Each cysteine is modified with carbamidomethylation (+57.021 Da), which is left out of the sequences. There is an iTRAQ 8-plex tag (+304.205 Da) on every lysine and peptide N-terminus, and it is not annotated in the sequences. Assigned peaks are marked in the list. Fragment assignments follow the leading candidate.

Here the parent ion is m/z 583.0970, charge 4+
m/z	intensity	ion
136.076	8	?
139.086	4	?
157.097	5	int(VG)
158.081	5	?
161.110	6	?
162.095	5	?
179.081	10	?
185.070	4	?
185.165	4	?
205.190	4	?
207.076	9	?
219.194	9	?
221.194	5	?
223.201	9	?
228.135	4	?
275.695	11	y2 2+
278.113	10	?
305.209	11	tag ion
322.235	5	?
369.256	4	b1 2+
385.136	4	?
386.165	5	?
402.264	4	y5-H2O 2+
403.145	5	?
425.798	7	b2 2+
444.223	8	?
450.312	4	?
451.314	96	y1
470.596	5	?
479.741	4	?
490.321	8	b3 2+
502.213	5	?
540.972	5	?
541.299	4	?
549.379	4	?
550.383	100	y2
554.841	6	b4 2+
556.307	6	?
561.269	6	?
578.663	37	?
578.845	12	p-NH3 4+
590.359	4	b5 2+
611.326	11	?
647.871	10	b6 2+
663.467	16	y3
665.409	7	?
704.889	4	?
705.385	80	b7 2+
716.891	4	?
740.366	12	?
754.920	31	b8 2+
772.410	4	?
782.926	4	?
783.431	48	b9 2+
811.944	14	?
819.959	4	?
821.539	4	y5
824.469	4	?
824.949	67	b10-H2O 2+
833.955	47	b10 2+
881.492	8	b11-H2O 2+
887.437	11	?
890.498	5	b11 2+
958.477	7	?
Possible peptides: {"KLEEADDVGTIVK": "very strong, 99%"}
Formula: C82[13C]21H177N24[15N]3O32; Bonds covered: 12 of 12; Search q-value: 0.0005; Protein: HTH cro/C1-type domain-containing protein (PTTT1_LOCUS18265, A0A8J9X5U1); Observed mass: 2328.359 Da; Stretches of unproven order: none

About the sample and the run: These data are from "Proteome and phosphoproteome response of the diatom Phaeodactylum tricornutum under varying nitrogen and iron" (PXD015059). The biological material was derived from Phaeodactylum tricornutum. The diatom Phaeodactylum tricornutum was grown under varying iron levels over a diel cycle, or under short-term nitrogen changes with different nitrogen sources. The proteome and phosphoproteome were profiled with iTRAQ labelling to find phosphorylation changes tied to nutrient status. Sample details: material: cells. Protein cleavage by trypsin. Measured on LTQ Orbitrap Velos.